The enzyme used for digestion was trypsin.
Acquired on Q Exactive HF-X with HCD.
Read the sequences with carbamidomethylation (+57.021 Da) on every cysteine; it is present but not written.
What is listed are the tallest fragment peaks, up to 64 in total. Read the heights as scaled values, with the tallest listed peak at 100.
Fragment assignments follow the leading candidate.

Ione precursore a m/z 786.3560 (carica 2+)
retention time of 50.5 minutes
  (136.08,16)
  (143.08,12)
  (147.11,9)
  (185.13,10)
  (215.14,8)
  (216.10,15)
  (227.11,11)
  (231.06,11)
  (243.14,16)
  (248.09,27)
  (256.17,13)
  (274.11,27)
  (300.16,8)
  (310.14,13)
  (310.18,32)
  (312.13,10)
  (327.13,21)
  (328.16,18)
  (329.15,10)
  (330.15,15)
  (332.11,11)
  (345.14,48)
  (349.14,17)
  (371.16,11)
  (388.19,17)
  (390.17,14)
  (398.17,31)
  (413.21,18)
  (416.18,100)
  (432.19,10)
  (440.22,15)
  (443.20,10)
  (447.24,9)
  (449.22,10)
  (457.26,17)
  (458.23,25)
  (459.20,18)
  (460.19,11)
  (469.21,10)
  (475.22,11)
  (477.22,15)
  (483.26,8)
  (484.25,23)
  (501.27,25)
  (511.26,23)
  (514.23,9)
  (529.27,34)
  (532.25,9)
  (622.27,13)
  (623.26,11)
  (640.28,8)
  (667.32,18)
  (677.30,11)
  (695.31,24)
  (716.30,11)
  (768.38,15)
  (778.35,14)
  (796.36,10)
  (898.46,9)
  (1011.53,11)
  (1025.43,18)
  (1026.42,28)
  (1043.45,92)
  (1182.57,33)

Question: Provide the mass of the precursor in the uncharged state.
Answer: 1570.697 Da, calculated as (m/z − 1.00728) × 2.

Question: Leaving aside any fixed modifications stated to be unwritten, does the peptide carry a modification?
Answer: Nope.

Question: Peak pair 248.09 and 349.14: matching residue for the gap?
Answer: gap=101.05; residue=threonine (T); residue mass=101.05

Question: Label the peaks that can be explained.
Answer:
y2 248.09
y3 349.14
y6 716.30
y9 1043.45
b2 143.08
b4 345.14
b5 416.18
b6 529.27
y2-NH3 231.06
y3-NH3 332.11
y9-H2O 1025.43
y9-NH3 1026.42
b4-H2O 327.13
b5-H2O 398.17
b6-H2O 511.26
a5 388.19
a6 501.27
internal AI 185.13
internal TN 216.10
internal PE 227.11
internal ASD 274.11
internal DAI 300.16
internal PET-H2O 310.14
internal PET 328.16
internal TFGY 469.21
internal PETF 475.22
internal PETFG 532.25
internal PETFGY 695.31
Y immonium 136.08

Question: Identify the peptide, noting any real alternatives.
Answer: AASDAIPETFGYTND (99%)